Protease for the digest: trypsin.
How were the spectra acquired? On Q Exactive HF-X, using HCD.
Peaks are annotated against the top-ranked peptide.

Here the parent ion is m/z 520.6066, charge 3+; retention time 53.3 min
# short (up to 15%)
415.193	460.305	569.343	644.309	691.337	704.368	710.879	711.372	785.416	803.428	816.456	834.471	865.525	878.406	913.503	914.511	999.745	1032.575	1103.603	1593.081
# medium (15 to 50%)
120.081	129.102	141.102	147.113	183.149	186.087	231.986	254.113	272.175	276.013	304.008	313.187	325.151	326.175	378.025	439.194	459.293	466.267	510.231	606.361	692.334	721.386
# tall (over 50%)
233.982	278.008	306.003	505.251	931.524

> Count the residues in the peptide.
Number of residues: 15.

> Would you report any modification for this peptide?
Yes. On the peptide: acetylation on the N-terminus.

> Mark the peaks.
147.113 y1, 459.293 y4, 606.361 y5, 721.386 y6, 834.471 y7, 931.524 y8, 466.267 y8^2, 1032.575 y9, 1103.603 y10, 129.102 y1-H2O, 704.368 y6-NH3, 816.456 y7-H2O, 254.113 b3-H2O, 325.151 b4-H2O, 439.194 b5-H2O, 510.231 b6-H2O, 313.187 internal PSK, 120.081 Imm-F

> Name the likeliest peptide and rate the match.
[Acetyl]-ATGANATPLDFPSKK
How sure: 99%